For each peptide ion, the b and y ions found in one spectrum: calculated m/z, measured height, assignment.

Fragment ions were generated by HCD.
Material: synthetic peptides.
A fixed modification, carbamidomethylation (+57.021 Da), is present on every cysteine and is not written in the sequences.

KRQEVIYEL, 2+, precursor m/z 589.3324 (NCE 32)
132.102 <22%> <y1>
261.145 <10%> <y2>
271.656 <2%> <b4++>
285.203 <5%> <b2>
321.190 <17%> <b5++>
377.732 <20%> <b6++>
413.262 <2%> <b3>
424.208 <9%> <y3>
459.264 <16%> <b7++>
523.785 <20%> <b8++>
525.285 <3%> <y8++>
542.305 <28%> <b4>
641.373 <63%> <b5>
754.457 <100%> <b6>
917.520 <52%> <b7>
1046.563 <25%> <b8>
1049.563 <2%> <y8>

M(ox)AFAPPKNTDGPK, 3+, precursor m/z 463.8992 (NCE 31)
147.113 <6%> <y1>
219.080 <8%> <b2>
244.166 <7%> <y2>
301.187 <39%> <y3>
366.148 <8%> <b3>
380.197 <2%> <b7++>
416.214 <4%> <y4>
428.730 <20%> <y8++>
437.185 <4%> <b4>
477.256 <100%> <y9++>
512.775 <11%> <y10++>
517.262 <10%> <y5>
534.238 <2%> <b5>
586.309 <5%> <y11++>
621.828 <4%> <y12++>
631.291 <46%> <b6>
759.386 <13%> <b7>
856.452 <29%> <y8>
953.505 <12%> <y9>
1024.542 <2%> <y10>

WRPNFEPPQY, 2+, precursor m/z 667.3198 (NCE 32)
182.081 <6%> <y1>
310.140 <3%> <y2>
343.188 <17%> <b2>
351.180 <2%> <b5++>
407.193 <22%> <y3>
415.701 <8%> <b6++>
440.240 <1%> <b3>
464.227 <12%> <b7++>
504.245 <64%> <y4>
512.754 <6%> <b8++>
554.283 <5%> <b4>
576.783 <4%> <b9++>
701.352 <11%> <b5>
830.394 <100%> <b6>
927.447 <13%> <b7>
991.452 <1%> <y8>
1152.558 <6%> <b9>

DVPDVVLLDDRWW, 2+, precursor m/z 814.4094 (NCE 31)
205.097 <5%> <y1>
215.103 <12%> <b2>
312.155 <100%> <b3>
391.176 <5%> <y2>
427.182 <10%> <b4>
526.251 <19%> <b5>
547.278 <13%> <y3>
625.319 <6%> <b6>
662.305 <35%> <y4>
707.362 <29%> <y11++>
738.403 <2%> <b7>
777.331 <53%> <y5>
890.416 <73%> <y6>
1003.500 <95%> <y7>
1102.568 <64%> <y8>
1201.636 <16%> <y9>
1237.642 <5%> <b11>
1316.663 <14%> <y10>
1413.716 <22%> <y11>

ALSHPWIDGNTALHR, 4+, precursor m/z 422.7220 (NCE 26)
156.593 <6%> <y2++>
175.119 <30%> <y1>
185.128 <30%> <b2>
213.135 <12%> <y3++>
248.653 <12%> <y4++>
299.177 <19%> <y5++>
312.178 <45%> <y2>
356.198 <4%> <y6++>
384.709 <19%> <y7++>
409.219 <6%> <b4>
425.262 <100%> <y3>
427.223 <9%> <y11+++>
442.223 <26%> <y8++>
472.909 <9%> <y12+++>
489.246 <3%> <b9++>
496.299 <56%> <y4>
498.765 <12%> <y9++>
501.920 <14%> <y13+++>
539.615 <17%> <y14+++>
591.804 <17%> <y10++>
597.347 <36%> <y5>
632.309 <29%> <b12++>
640.331 <97%> <y11++>
692.352 <13%> <b6>
711.390 <9%> <y6>
752.376 <4%> <y13++>
768.411 <19%> <y7>
883.438 <36%> <y8>
977.484 <4%> <b9>
996.522 <34%> <y9>
1182.601 <5%> <y10>

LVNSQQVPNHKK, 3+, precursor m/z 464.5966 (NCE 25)
147.113 <2%> <y1>
213.160 <18%> <b2>
312.185 <2%> <y5++>
327.203 <2%> <b3>
489.778 <1%> <y8++>
533.294 <9%> <y9++>
590.315 <100%> <y10++>
623.362 <16%> <y5>
639.849 <28%> <y11++>
670.352 <2%> <b6>
722.431 <2%> <y6>
850.489 <1%> <y7>

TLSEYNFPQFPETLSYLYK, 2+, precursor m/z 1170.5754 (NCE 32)
147.113 <6%> <y1>
215.139 <16%> <b2>
302.171 <8%> <b3>
310.176 <14%> <y2>
423.260 <9%> <y3>
431.214 <10%> <b4>
586.324 <10%> <y4>
594.277 <6%> <b5>
673.356 <19%> <y5>
708.320 <6%> <b6>
743.385 <7%> <y12++>
786.440 <12%> <y6>
816.919 <3%> <y13++>
855.388 <17%> <b7>
887.487 <11%> <y7>
1016.530 <3%> <y8>
1063.510 <6%> <y17++>
1080.500 <2%> <b9>
1113.583 <69%> <y9>
1227.568 <2%> <b10>
1260.651 <22%> <y10>
1388.710 <5%> <y11>
1485.762 <100%> <y12>
1632.831 <12%> <y13>
1746.874 <6%> <y14>
1909.937 <2%> <y15>

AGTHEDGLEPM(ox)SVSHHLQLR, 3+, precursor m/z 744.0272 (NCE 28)
367.172 <29%> <b4>
496.215 <29%> <b5>
529.346 <29%> <y4>
660.846 <100%> <y11++>
666.405 <29%> <y5>
781.348 <14%> <b8>
803.464 <29%> <y6>
810.420 <29%> <y14++>
867.933 <43%> <y15++>
890.495 <43%> <y7>
910.390 <57%> <b9>
932.455 <43%> <y16++>

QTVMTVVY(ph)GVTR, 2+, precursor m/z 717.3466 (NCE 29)
175.119 <12%> <y1>
230.114 <25%> <b2>
276.167 <4%> <y2>
329.182 <19%> <b3>
432.257 <19%> <y4>
437.215 <2%> <y7++>
460.222 <2%> <b4>
487.739 <3%> <y8++>
553.259 <3%> <y9++>
561.270 <3%> <b5>
675.286 <39%> <y5>
774.355 <82%> <y6>
873.423 <73%> <y7>
974.471 <100%> <y8>
1105.511 <83%> <y9>
1204.580 <41%> <y10>
1305.627 <4%> <y11>

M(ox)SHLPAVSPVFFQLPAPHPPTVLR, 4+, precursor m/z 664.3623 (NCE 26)
175.119 <3%> <y1>
341.716 <3%> <y6++>
420.208 <10%> <b8++>
458.772 <21%> <y8++>
468.734 <19%> <b9++>
485.218 <17%> <b4>
518.268 <12%> <b10++>
542.817 <92%> <y10++>
585.372 <3%> <y5>
591.802 <13%> <b11++>
599.359 <43%> <y11++>
606.014 <57%> <y16+++>
635.024 <14%> <y17+++>
653.308 <12%> <b6>
663.388 <24%> <y12++>
665.337 <3%> <b12++>
682.425 <32%> <y6>
729.366 <8%> <b13++>
736.922 <59%> <y13++>
752.376 <27%> <b7>
810.456 <100%> <y14++>
839.408 <38%> <b8>
859.991 <22%> <y15++>
908.517 <34%> <y16++>
916.536 <9%> <y8>
1035.529 <24%> <b10>
1084.626 <28%> <y10>
1085.612 <4%> <y20++>
1182.598 <11%> <b11>